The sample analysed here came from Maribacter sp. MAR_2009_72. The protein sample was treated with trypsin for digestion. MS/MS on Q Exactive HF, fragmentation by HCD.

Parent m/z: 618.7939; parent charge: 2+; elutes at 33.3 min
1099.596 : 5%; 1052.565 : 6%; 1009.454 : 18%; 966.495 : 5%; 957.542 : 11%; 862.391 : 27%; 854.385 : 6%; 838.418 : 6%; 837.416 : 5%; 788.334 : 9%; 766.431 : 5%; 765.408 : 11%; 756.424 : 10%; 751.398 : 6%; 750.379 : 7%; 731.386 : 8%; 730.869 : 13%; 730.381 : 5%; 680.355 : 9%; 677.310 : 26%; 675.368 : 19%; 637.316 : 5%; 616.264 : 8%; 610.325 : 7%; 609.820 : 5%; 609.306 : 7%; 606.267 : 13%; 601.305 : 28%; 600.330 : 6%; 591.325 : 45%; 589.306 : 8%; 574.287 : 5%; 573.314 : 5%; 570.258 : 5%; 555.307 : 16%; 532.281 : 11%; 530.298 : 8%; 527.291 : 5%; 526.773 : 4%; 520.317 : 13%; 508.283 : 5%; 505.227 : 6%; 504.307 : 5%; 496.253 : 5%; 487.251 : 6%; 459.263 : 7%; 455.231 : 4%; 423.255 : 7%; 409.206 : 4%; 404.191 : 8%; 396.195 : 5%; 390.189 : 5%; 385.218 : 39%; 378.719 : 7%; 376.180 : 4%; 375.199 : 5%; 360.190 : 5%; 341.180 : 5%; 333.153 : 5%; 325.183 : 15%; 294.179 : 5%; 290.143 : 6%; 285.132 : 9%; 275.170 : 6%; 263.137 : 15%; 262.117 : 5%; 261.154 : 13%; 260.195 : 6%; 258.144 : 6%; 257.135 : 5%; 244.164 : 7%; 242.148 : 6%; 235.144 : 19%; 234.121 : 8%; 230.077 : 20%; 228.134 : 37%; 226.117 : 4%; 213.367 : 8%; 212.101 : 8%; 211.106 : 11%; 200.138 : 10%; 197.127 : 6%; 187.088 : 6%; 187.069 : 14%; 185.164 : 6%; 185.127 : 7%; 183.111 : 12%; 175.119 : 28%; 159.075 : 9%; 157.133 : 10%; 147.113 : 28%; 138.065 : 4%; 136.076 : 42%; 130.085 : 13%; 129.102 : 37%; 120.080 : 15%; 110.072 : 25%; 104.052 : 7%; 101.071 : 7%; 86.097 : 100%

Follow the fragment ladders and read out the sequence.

The uncharged mass of the precursor at m/z 618.7939 (2+) is 1235.573 Da.

The y-ion series, read from the C-terminus, with a start of 19.018 (water plus a proton):
y1 147.113: +128.095 = K
y? 261.154: +114.041 = maybe N, or G + G
y? 376.180: +115.026 = D
y? 505.227: +129.047 = E
y? 606.267: +101.040 = T
y? 677.310: +71.043 = A
y? 862.391: +185.081 = tentatively A + N, or G + Q, order unknown
y? 1009.454: +147.063 = F
Taking the last y ion from MH+ leaves 227.13 = tentatively A + R, or L/I + N, or Q + V, order unknown

b series, reading in from the N-terminus, initial value a proton (1.007):
b2 228.134: +227.127 = tentatively A + R, or L/I + N, or Q + V, order unknown
b3 375.199: +147.065 = F

That gives [227.127 Da]F[185.081 Da]ATED[114.041 Da]K; these steps do not settle the rest.

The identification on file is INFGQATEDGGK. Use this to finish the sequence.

Gap 227.127 -> IN (227.127)
Gap 185.081 -> GQ (185.080)
Gap 114.041 -> GG (114.043)
Calculated mass 1235.578 Da; observed 1235.573 Da.

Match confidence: 0.99
Labelled peaks: imm L/I = 86.097; y1-H2O = 129.102; b2 = 228.134; y1 = 147.113; y9 = 862.391; y7 = 677.310; int DGG = 230.077; y10 = 1009.454; imm F = 120.080; y1-NH3 = 130.085; y3 = 261.154; y6 = 606.267; b2-NH3 = 211.106; a2 = 200.138; y8-NH3 = 788.334; int FGQA = 404.191; imm Q = 101.071; y5 = 505.227; int FGQ = 333.153; b3 = 375.199; y4 = 376.180